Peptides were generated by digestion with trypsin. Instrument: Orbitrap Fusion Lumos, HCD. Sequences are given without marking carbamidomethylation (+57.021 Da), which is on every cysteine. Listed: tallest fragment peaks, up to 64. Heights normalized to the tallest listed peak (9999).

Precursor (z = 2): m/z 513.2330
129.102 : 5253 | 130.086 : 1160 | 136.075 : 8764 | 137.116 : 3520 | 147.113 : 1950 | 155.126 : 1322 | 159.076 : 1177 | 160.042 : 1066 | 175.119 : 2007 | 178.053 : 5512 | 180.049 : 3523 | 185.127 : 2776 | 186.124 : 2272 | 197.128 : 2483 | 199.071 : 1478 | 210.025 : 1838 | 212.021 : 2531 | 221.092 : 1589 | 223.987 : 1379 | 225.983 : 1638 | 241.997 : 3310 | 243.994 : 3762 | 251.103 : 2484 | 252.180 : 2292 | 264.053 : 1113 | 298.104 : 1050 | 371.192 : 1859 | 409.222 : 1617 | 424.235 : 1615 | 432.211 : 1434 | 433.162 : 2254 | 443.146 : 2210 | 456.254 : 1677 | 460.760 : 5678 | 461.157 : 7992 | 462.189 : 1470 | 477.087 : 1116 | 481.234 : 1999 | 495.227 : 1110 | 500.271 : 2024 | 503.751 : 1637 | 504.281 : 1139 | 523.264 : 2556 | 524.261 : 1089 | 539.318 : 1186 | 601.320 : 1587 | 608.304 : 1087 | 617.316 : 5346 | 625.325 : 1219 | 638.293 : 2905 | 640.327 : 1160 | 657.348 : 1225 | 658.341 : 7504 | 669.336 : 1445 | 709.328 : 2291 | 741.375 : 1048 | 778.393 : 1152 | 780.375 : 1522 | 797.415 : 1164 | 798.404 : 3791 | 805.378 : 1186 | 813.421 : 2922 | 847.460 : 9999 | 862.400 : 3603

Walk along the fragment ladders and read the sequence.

From precursor m/z 513.2330 and charge 2+, the neutral mass comes to 1024.451 Da.

In the y series, reading runs from the C-terminus and begins at water plus a proton (19.018):
y1 185.127: +166.109 = R(+10.01)
y(n) 500.271: +315.144 = an open gap
y(n) 601.320: +101.049 = T
y(n) 658.341: +57.021 = G
y(n) 805.378: +147.037 = M(+15.99)
y(n) 862.400: +57.022 = G
Step from the final y ion to the whole peptide (MH+): 163.06 = Y

Reading, N- to C-terminus: YGM[+15.9949]GT<gap 315.144>R[+10.0083] (unresolved stretches are given as masses).

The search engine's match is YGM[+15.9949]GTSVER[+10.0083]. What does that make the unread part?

315.144: SVE, 315.143 by calculation
The peptide's calculated mass is 1024.452 Da.

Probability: 99%
What each peak is: y1 (185.127), y4 (500.271), y5 (601.320), y6 (658.341), y7 (805.378), y8 (862.400), b2 (221.092), y6-18 (640.327), y7-64 (741.375), y8-64 (798.404), p-64^2 (481.234), imm. Y (136.075)